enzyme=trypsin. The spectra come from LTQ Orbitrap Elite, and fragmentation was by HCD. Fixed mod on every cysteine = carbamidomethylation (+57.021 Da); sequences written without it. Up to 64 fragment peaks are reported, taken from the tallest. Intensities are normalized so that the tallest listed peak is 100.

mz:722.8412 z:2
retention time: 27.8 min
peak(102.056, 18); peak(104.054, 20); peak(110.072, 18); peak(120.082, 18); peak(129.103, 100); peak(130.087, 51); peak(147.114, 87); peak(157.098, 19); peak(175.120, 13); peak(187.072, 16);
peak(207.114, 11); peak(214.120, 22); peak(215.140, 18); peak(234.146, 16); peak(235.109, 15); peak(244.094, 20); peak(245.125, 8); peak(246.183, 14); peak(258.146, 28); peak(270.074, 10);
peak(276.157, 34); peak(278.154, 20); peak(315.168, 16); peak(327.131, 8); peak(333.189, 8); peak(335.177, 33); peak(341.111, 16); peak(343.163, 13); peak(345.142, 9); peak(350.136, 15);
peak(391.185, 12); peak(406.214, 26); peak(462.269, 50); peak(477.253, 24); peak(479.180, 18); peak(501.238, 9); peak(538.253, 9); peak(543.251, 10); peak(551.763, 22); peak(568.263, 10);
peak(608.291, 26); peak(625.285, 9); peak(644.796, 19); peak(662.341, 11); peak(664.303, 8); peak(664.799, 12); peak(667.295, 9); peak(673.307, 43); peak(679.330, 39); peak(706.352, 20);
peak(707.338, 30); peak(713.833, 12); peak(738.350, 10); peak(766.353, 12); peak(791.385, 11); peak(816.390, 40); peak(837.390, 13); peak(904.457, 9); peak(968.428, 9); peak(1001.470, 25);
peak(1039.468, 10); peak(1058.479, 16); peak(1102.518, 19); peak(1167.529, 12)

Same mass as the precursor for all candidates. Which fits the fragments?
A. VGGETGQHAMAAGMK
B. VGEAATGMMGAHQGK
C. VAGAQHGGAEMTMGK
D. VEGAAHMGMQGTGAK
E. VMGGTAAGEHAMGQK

A (VGGETGQHAMAAGMK). Matched b and y fragment ions: 22 for A, 4 for B, 3 for C, 2 for D and 2 for E.

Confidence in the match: 0.99
Peak labels: 102.06 = immonium E; 104.05 = immonium M; 110.07 = immonium H; 129.10 = a2; 130.09 = y1-NH3; 147.11 = y1; 157.10 = b2; 187.07 = int(GE); 214.12 = b3; 244.09 = int(GGE); 278.15 = y2; 315.17 = a4; 335.18 = y3; 343.16 = b4; 345.14 = int(GGET); 406.21 = y4; 477.25 = y5; 501.24 = b6; 543.25 = y11-NH3²⁺; 551.76 = y11²⁺; 608.29 = y6; 644.80 = y13²⁺; 664.30 = y14-H2O²⁺; 664.80 = y14-NH3²⁺; 673.31 = y14²⁺; 679.33 = y7; 713.83 = prec-H2O²⁺; 766.35 = b8; 816.39 = y8; 837.39 = b9; 968.43 = b10; 1001.47 = y10; 1039.47 = b11; 1102.52 = y11; 1167.53 = b13